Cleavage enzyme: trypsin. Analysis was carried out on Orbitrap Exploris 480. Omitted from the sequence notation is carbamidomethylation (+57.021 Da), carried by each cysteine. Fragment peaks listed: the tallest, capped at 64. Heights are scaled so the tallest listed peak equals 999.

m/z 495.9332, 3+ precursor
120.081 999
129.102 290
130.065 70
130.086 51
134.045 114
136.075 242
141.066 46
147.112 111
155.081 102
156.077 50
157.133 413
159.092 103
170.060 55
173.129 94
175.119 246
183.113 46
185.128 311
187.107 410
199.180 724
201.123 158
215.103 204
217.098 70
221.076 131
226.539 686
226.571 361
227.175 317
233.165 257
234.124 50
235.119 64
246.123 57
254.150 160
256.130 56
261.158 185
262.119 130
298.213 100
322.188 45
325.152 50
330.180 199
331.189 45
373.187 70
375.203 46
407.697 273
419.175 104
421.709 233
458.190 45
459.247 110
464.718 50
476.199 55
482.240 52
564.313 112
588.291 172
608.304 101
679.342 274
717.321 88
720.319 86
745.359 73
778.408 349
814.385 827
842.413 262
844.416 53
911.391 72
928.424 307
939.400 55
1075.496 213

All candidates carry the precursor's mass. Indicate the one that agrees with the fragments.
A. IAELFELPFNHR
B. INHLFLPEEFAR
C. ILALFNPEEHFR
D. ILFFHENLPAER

Option C: ILALFNPEEHFR. Matched b and y ions by option: 2 for A, 1 for B, 11 for C and 3 for D.

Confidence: confident, 99%
Assigned peaks: y1 at 175.119 | y2 at 322.188 | y3 at 459.247 | y4 at 588.291 | y6 at 814.385 | y6²⁺ at 407.697 | y7 at 928.424 | y7²⁺ at 464.718 | y8 at 1075.496 | b2 at 227.175 | b3 at 298.213 | a2 at 199.180 | int(LFN) at 375.203 | F immonium at 120.081